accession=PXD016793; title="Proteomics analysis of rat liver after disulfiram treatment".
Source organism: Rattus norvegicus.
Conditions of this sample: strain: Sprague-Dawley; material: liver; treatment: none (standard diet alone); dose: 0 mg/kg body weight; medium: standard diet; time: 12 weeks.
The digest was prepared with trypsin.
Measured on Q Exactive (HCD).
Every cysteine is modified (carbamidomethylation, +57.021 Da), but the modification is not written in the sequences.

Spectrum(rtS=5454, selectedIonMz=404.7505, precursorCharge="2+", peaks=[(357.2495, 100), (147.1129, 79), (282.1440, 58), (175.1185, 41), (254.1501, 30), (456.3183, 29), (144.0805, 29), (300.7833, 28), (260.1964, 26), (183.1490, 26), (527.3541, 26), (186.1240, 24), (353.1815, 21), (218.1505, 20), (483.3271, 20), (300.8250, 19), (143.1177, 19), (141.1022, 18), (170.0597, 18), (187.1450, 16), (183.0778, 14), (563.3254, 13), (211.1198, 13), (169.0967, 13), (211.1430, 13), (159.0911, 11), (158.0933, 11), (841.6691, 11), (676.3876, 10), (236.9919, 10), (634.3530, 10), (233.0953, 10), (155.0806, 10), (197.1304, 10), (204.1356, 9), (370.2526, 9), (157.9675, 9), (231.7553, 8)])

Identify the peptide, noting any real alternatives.
#1 [-17.0265]-QAVAVPLK (99%)

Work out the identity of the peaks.
y1 +K = 147.1129; y2 +L = 260.1964; y3 +P = 357.2495; y4 +V = 456.3183; y5 +A = 527.3541; b2 +[-17.0265]-QA = 183.0778; b3 +V = 282.1440; b4 +A = 353.1815; a2 = 155.0806; a3 = 254.1501; internal-PL-CO = 183.1490; internal-VP = 197.1304; internal-PL = 211.1430

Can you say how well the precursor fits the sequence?
The calculated value is m/z 404.7500, and the resulting error is +1.2 ppm.

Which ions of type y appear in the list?
y1, y2, y3, y4 and y5.

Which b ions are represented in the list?
b2, b3 and b4.